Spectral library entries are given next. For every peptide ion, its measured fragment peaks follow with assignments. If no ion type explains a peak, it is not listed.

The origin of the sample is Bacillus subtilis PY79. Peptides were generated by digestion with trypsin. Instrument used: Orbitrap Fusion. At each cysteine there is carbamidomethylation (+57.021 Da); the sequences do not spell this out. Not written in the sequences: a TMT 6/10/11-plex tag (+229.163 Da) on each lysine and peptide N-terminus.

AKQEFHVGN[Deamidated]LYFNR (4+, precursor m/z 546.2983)
110.071 534 imm(H)
120.081 187 imm(F)
136.076 284 imm(Y)
230.171 395 intact tag
599.296 110 y4
712.380 231 y5
786.525 103 b3
884.430 412 y7
887.574 180 a4
915.569 999 b4
983.498 152 y8
1034.643 463 a5
1062.638 821 b5
1171.703 411 a6
1199.697 302 b6
1470.815 335 b9
Est. probability: 0.98

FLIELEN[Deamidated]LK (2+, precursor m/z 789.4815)
120.081 183 imm(F)
230.171 999 intact tag
349.245 188 a1
376.277 443 y1
377.240 490 b1
462.330 94 a2
489.362 498 y2
490.324 533 b2
603.409 231 b3
604.391 127 y3
704.458 70 a4
732.453 353 b4
733.438 123 y4
845.537 121 b5
846.519 176 y5
974.579 101 b6
975.562 216 y6
1088.644 140 y7
1089.609 417 b7
1201.728 113 y8
Est. probability: 0.99